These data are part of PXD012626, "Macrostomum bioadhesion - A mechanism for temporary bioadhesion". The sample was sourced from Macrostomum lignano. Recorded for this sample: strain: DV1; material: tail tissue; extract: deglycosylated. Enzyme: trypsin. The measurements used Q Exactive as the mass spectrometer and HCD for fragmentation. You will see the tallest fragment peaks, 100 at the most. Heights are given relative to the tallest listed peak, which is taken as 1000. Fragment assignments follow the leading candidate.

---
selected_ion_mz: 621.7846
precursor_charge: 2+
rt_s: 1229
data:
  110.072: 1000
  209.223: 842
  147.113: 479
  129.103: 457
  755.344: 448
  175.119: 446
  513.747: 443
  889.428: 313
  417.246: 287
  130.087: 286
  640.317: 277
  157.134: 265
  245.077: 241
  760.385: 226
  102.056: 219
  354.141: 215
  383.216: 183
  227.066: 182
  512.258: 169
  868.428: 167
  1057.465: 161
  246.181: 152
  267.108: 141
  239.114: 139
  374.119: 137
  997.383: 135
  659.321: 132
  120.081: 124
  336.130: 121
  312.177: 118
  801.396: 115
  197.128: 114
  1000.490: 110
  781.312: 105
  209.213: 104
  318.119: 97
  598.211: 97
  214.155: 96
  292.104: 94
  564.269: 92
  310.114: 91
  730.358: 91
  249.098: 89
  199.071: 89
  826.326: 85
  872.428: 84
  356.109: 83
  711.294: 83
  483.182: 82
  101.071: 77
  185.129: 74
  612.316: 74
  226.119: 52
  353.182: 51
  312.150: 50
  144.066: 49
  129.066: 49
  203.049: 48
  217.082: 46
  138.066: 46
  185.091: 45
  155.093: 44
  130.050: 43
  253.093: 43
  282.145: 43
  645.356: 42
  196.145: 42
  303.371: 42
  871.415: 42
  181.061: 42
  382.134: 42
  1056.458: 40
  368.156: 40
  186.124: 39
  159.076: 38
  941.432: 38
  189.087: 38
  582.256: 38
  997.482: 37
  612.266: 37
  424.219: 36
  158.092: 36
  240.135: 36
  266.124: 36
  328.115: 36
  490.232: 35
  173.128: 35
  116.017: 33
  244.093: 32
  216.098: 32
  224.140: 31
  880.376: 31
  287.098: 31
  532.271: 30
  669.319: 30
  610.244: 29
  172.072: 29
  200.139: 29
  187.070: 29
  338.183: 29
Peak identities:
y1+ +K 147.11
y2+ +V 246.18
y4+ +GN 417.25
y5+ +D 532.27
y6+ +L 645.36
y7+ +D 760.39
y8+ +E 889.43
y9++ +H 513.75
y10++ +T 564.27
b2+ +DT 217.08
b3+ +H 354.14
b4+ +E 483.18
b5+ +D 598.21
b6+ +L 711.29
b7+ +D 826.33
b9+ +GN 997.38
y1-H2O+ 129.10
y1-NH3+ 130.09
y8-H2O+ 871.42
b2-H2O+ 199.07
b3-H2O+ 336.13
a2+ 189.09
int. DGN 287.10
int. THE 368.16
int. HED 382.13
Imm-E 102.06
Imm-H 110.07
Possible sequences:
1. DTHEDLDGNVK, almost certain
Mods: none | Formula: C50H79N15O22 | Calculated monoisotopic mass: 1241.5524 Da | Intensity explained: 42% | Backbone bonds with an ion: 9 of 10 | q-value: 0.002 | Measured neutral mass: 1241.555 Da | Peptide ends: one end was not made by the enzyme | Order taken from the database: G8-N9